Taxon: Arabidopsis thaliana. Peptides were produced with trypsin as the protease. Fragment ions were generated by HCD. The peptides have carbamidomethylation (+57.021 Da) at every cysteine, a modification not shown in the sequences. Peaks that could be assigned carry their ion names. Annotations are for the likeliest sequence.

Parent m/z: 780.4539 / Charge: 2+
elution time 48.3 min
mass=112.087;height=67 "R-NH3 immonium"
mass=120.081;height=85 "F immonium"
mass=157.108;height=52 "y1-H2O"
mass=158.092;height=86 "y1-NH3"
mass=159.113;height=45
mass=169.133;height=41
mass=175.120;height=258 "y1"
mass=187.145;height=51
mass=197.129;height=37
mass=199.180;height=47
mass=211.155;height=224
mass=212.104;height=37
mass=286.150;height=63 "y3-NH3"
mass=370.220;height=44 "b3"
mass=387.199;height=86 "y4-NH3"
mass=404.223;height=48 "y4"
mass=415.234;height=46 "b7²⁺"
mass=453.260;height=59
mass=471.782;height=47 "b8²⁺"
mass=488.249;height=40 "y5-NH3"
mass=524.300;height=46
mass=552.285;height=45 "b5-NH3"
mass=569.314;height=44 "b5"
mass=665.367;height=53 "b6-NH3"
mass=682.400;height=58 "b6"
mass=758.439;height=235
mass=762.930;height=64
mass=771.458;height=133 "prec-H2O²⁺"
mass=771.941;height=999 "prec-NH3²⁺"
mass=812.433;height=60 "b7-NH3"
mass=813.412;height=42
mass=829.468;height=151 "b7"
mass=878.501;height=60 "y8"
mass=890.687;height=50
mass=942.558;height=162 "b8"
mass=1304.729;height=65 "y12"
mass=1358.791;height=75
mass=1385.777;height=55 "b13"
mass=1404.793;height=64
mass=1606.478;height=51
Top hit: RVNQAIFLLTTGAR
P(correct): 0.50
Not ruled out: RVNQAIFLITTGAR (confidence 0.50)
Mass alone cannot separate the I and L versions.